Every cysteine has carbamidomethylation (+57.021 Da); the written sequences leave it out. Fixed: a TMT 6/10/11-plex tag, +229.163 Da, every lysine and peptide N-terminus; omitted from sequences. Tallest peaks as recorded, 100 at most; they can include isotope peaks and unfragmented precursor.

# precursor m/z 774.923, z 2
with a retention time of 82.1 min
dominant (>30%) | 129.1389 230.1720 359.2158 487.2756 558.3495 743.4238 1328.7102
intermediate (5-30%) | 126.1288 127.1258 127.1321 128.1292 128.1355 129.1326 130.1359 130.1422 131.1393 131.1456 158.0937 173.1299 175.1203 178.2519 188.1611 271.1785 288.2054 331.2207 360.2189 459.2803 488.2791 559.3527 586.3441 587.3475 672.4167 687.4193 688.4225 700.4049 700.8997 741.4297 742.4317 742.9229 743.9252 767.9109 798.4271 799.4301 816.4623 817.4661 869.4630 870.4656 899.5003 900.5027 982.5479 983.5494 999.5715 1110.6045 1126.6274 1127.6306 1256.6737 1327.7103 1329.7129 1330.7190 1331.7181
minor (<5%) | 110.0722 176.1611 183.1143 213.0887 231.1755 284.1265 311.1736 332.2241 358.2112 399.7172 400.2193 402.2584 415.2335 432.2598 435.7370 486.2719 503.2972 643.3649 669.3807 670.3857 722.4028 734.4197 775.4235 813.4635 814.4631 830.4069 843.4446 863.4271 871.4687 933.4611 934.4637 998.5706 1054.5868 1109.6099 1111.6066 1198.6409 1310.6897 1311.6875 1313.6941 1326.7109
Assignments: y1 (175.12), y2 (288.21), y4 (432.26), y5 (503.30), y7 (687.42), y8 (816.46), b1 (359.22), b2 (487.28), b3 (586.34), b6 (933.46), y1-NH3 (158.09), y2-NH3 (271.18), y3-NH3 (358.21), y4-NH3 (415.23), y5-NH3 (486.27), y8-NH3 2+ (400.22), y9-CH4SO (899.50), y10-CH4SO (998.57), y11-CH4SO (1126.63), b4-CH4SO (669.38), b5-CH4SO (798.43), b6-CH4SO (869.46), b7-CH4SO (982.55), b9-CH4SO (1110.60), a1 (331.22), a2 (459.28), a3 (558.35), prec-CH4SO 2+ (742.92), tag ion (230.17), reporter (126.13), reporter (127.13), reporter (127.13), reporter (128.13), reporter (128.14), reporter (129.13), reporter (129.14), reporter (130.14), reporter (130.14), reporter (131.14), reporter (131.15), tag ion iso1 (231.18), a1 iso1 (332.22), b1 iso1 (360.22), b2 iso1 (488.28), a3 iso1 (559.35), b3 iso1 (587.35), y7 iso1 (688.42), b5-CH4SO iso1 (799.43), y8 iso1 (817.47), b9-CH4SO iso1 (1111.61)
Candidate peptides:
* EQVM(+15.99)EAIAGSLR (very high, 99%)
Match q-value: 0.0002
Organism: Desulfitobacterium hafniense

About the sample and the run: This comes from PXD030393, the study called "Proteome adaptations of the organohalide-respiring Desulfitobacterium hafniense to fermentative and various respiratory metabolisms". The biological source of the sample is Desulfitobacterium hafniense DCB-2. Sample details: strain: DCB-2; material: cells; extract: OFF-Gel peptide fraction; fraction: 02. The protease here was trypsin. Mass spectrometer Orbitrap Fusion Lumos, fragmentation HCD.